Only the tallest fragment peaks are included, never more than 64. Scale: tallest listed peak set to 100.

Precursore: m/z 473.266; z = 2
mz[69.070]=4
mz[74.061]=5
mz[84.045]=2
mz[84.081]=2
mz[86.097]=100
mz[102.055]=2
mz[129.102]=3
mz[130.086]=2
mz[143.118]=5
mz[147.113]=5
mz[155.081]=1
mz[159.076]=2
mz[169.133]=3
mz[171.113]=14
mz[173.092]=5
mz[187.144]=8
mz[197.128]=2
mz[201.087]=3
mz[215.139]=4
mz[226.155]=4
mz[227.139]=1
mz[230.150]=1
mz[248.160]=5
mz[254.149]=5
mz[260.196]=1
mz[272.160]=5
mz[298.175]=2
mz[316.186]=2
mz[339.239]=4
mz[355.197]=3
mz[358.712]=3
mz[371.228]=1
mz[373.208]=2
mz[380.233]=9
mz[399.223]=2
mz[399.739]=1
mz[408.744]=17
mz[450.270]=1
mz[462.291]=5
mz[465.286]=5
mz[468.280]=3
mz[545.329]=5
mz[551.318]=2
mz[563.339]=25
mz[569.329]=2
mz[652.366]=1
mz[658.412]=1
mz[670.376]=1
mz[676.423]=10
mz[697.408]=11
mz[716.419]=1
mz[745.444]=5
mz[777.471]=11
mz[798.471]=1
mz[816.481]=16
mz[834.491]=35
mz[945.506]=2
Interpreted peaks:
ion	m/z
y1	147.113
y2	260.196
y5	545.329
y6	658.412
y7	745.444
b2	201.087
y1-H2O	129.102
y1-NH3	130.086
y3-H2O	371.228
a2	173.092
internal LGVE	399.223
imm. E-H2O	84.045
imm. K-NH3	84.081
imm. L/I	86.097
imm. E	102.055
Best match: AESLGVELK - 99%
Mods: none
Matched intensity: 36%
Bond coverage: 5 of 8
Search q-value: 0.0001
Protein's organism: Nitrososphaera viennensis
Observed mass: 944.517 Da

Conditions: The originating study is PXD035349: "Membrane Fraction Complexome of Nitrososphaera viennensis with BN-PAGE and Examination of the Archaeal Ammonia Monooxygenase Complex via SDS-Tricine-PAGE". The sample comes from Nitrososphaera viennensis EN76. Experimental condition: strain: EN76; material: membrane fraction; medium: freshwater medium with ammonium chloride and pyruvate; setting: continuous bioreactor culture; extract: n-dodecyl-beta-D-maltoside solubilised membrane proteins, gel bands. The proteins had been digested by trypsin. The data come from Q Exactive HF. Note that fragments of known charge are reported as if singly charged.